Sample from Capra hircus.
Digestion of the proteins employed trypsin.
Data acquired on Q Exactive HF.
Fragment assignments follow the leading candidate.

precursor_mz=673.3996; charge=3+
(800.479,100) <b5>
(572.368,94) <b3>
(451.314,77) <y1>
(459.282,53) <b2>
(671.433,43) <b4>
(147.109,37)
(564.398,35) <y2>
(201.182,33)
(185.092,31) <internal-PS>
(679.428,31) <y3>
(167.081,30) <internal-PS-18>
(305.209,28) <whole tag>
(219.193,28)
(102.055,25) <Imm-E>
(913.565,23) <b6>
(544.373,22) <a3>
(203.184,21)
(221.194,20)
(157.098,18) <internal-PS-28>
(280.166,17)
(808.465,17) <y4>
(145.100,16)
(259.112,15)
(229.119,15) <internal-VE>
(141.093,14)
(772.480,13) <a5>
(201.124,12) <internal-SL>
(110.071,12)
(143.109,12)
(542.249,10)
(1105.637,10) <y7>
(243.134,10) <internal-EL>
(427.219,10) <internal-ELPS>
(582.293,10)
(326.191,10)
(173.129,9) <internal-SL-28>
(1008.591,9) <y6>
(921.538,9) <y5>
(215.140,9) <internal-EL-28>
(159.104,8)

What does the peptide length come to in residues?
Peptide length = 13 residues.

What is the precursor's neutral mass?
Subtract 1.00728 from the m/z and multiply the result by 3: 2017.177 Da.

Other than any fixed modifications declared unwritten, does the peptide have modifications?
Yes, report an iTRAQ 8-plex tag on the N-terminus and an iTRAQ 8-plex tag on K13.

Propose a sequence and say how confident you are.
(+304.21)-PGIVELPSLEDLK(+304.21)
Certainty: high, 99%
Alternative assignments: none close

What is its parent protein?
NADH dehydrogenase [ubiquinone] 1 alpha subcomplex subunit 8 (A0A8C2PMF0), residues 80 to 92 (shared; other genes: 4).

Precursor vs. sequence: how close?
The error is -7.5 ppm relative to the theoretical m/z of 673.4046.

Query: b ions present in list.
b2, b3, b4, b5 and b6.